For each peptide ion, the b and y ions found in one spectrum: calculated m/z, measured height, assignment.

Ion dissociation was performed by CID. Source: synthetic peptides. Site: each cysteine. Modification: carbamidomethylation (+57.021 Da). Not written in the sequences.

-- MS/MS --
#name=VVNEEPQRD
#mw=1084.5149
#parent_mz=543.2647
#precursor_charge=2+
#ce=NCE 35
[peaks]
[515.257,100] [y4];[887.385,83] [y7];[476.746,45] [b8^2];[571.272,45] [b5];[644.300,36] [y5]
[444.196,33] [y7^2];[773.342,19] [y6];[442.230,17] [b4];[199.144,15] [b2];[290.146,10] [y2]
[313.187,8] [b3];[796.384,8] [b7];[493.731,7] [y8^2];[418.204,2] [y3];[986.454,2] [y8]
[668.325,1] [b6]

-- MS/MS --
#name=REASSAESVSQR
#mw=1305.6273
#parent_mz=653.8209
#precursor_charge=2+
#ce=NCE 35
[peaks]
[576.310,100] [y5];[731.332,80] [b7];[1150.533,42] [y11];[917.432,40] [b9];[1132.523,38] [b11]
[1021.491,36] [y10];[818.364,29] [b8];[1004.464,24] [b10];[950.454,20] [y9];[286.151,18] [b2]
[602.289,18] [b6];[776.390,16] [y7];[432.215,13] [y8^2];[390.210,11] [y3];[357.188,9] [b3]
[705.353,9] [y6];[863.422,9] [y8];[489.278,7] [y4];[566.765,7] [b11^2];[575.770,7] [y11^2]
[444.220,4] [b4];[502.736,4] [b10^2];[531.252,4] [b5];[511.249,2] [y10^2]

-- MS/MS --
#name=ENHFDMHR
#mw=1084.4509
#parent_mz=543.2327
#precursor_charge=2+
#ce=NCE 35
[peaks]
[421.690,100] [y6^2];[705.314,52] [y5];[443.218,43] [y3];[478.711,40] [y7^2];[558.245,28] [y4]
[528.220,16] [b4];[643.247,15] [b5];[381.152,14] [b3];[175.119,13] [y1];[842.373,11] [y6]
[911.346,11] [b7];[312.178,6] [y2];[456.177,6] [b7^2];[244.093,5] [b2];[387.647,3] [b6^2]
[774.288,3] [b6];[264.614,2] [b4^2];[353.160,2] [y5^2];[279.626,1] [y4^2]